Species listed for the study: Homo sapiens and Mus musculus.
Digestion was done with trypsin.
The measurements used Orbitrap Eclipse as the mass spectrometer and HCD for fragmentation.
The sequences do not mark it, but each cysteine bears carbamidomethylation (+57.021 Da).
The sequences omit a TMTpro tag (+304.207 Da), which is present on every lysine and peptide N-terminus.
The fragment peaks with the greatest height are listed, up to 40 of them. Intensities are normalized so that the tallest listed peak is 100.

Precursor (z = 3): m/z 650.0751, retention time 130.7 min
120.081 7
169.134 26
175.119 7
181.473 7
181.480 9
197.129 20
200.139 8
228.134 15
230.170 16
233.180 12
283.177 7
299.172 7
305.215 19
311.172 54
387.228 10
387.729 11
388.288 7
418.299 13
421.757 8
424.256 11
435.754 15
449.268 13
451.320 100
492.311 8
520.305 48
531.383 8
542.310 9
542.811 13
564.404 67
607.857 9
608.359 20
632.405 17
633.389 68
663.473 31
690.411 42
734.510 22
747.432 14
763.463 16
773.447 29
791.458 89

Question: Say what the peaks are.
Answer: 451.320 = y1, 791.458 = b6, 633.389 = b4, 564.404 = y2, 311.172 = int PVN, 520.305 = b3, 690.411 = b5, 663.473 = y3, 773.447 = b6-H2O, 169.134 = int PV-CO, 734.510 = y4, 197.129 = int PV, 305.215 = tag ion, 763.463 = a6, 228.134 = int NL, 449.268 = b2, 424.256 = int PVNL, 492.311 = a3, 200.139 = int NL-CO, 299.172 = int NLA

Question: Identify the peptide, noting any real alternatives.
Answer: GSALGTPVNLAVLK [high, 99%]